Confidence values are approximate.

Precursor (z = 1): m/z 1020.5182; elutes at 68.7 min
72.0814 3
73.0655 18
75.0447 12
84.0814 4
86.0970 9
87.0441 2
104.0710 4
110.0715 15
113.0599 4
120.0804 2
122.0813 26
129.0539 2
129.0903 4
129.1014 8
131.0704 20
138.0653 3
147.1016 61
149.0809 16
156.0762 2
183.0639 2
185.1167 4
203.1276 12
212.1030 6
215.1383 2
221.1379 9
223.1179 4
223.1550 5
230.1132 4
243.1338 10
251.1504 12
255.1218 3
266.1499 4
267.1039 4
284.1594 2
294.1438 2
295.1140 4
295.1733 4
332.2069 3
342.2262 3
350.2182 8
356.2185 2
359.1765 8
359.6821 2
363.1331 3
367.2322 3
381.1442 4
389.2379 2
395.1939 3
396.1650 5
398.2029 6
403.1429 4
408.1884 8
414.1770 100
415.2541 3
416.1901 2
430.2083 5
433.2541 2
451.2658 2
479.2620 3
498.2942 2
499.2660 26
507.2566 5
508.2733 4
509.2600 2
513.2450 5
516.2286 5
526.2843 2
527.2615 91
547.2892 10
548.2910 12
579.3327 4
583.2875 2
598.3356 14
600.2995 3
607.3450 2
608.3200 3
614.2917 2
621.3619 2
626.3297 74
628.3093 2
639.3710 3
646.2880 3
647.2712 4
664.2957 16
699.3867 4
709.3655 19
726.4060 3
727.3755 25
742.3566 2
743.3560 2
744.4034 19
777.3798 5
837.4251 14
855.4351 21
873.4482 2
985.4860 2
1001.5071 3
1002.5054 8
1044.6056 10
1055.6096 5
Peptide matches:
1. FEHIVTQF 99%
Chemical formula: C49H69N11O13
Mass error: +3.2 ppm
Share of listed intensity explained: 53%
Backbone bonds with an ion: 7 of 7
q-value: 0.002
Measured neutral mass: 1019.511 Da
Fragment assignments:
72.0814 → Imm-V
86.0970 → Imm-L/I
110.0715 → Imm-H
120.0804 → Imm-F
212.1030 → TQ-18 internal
223.1550 → HI-28 internal
230.1132 → TQ internal
251.1504 → HI internal
294.1438 → y(2)
350.2182 → HIV internal
395.1939 → y(3)
414.1770 → b(3)
451.2658 → HIVT internal
479.2620 → EHIV internal
499.2660 → a(4)
527.2615 → b(4)
598.3356 → a(5)
607.3450 → y(5)
608.3200 → b(5)-18
626.3297 → b(5)
699.3867 → a(6)
709.3655 → b(6)-18
727.3755 → b(6)
744.4034 → y(6)
837.4251 → b(7)-18
855.4351 → b(7)
873.4482 → y(7)
1002.5054 → p-18

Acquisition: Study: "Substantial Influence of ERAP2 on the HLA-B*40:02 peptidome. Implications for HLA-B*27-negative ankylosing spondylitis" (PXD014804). The biological source of the sample is Homo sapiens. The sample: strain: HMy2.C1R transfected with HLA-B*40:02; material: B lymphoblastoid cells; extract: HLA class I-bound peptides (W6/32 immunoaffinity, acid elution). The samples were not digested with a protease. The fragmentation method was HCD, and the measurements were made on Q Exactive.